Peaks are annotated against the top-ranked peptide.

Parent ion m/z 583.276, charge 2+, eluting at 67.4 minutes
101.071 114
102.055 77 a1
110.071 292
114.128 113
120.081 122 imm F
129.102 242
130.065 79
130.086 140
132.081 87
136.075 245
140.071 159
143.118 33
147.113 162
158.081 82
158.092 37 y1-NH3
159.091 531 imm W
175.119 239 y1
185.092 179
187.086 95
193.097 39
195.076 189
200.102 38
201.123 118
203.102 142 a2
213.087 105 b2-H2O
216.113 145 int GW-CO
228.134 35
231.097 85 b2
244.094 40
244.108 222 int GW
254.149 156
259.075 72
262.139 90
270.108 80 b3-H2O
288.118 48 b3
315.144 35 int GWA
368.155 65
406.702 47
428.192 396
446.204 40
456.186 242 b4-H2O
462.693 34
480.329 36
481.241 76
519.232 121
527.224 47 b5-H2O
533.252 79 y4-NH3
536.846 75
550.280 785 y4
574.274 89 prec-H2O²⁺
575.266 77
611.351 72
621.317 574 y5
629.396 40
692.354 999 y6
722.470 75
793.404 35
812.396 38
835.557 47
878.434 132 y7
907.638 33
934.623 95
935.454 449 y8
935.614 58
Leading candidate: ETGWAAPFMR (0.99)
Molecular formula: C53H76N14O14S | Monoisotopic mass: 1164.5386 Da | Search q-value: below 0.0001 | From protein: Synaptophysin (Syp, Q62277) | Position in protein: 226-235 | Protein's organism: Mus musculus | Neutral mass: 1164.537 Da

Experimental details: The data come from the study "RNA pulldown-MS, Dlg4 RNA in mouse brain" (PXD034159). Sample origin: Mus musculus. Sample conditions: material: brain lysate; extract: RNA pulldown eluate (biotin elution). enzyme=trypsin. Which instrument? Q Exactive HF.